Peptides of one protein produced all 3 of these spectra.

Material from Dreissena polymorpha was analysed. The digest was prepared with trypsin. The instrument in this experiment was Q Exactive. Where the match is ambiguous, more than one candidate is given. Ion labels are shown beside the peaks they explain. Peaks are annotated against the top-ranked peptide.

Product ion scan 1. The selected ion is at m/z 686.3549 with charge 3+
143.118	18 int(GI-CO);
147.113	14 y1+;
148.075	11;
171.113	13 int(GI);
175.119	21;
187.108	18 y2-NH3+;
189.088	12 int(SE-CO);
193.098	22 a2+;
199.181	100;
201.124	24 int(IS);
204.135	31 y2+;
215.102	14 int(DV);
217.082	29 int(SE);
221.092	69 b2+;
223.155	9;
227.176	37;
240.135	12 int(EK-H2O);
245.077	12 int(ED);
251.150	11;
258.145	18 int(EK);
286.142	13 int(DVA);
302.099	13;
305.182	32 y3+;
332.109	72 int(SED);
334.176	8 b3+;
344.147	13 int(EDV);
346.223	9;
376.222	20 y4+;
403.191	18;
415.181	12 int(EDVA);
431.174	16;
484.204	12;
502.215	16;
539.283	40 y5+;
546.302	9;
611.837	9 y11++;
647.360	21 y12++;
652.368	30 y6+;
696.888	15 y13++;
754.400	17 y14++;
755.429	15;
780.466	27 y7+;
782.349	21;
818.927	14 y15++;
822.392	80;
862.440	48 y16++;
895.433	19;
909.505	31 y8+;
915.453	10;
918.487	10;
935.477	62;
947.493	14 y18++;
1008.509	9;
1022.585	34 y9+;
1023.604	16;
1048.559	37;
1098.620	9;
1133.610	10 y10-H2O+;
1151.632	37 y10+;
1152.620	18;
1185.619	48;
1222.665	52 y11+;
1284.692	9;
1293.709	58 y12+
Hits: {"YGISEDVAAELEKIYATGK": 0.99}

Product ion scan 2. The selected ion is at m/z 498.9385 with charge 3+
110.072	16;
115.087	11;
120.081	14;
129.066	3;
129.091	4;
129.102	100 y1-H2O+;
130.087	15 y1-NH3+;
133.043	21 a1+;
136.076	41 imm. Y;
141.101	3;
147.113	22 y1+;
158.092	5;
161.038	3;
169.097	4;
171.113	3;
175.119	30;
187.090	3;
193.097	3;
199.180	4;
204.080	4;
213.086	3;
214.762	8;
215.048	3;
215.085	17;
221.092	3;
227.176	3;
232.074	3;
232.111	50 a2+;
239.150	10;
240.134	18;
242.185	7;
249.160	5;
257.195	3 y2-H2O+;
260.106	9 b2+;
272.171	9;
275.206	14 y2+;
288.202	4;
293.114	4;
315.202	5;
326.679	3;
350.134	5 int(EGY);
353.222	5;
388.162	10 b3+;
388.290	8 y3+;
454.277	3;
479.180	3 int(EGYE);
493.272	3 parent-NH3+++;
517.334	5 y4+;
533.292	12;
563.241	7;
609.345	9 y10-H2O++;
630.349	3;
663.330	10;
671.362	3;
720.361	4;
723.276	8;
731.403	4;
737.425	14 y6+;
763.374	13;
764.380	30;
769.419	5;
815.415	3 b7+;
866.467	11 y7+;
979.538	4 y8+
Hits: {"C[Carbamidomethyl]VQKLEGYEIKK": 0.99}

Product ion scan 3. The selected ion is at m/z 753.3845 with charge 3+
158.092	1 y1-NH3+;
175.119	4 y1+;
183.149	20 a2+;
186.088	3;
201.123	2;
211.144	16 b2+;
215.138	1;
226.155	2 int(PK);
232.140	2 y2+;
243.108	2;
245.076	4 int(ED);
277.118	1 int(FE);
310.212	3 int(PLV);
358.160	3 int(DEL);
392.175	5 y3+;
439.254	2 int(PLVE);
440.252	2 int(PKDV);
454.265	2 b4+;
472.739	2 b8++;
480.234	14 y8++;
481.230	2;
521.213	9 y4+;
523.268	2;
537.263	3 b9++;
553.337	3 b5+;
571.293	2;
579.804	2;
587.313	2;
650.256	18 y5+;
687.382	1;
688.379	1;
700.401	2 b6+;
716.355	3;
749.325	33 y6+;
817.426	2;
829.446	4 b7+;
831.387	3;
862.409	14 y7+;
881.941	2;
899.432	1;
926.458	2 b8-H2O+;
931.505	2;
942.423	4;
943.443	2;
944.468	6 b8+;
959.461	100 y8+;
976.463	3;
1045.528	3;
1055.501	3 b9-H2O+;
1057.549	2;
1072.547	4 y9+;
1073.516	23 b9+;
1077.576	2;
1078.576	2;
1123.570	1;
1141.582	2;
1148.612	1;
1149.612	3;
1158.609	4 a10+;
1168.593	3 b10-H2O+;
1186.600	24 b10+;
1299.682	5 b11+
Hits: {"IPKDVFEDELIPLVEEC[Carbamidomethyl]GR": 0.99}

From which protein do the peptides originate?
RRM domain-containing protein (DPMN_042834, A0A9D4HZ43).

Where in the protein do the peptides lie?
YGISEDVAAELEKIYATGK (32-50), IPKDVFEDELIPLVEECGR (166-184), CVQKLEGYEIKK (216-227).

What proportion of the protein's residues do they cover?
Covered: 50 of 636 residues = 8%.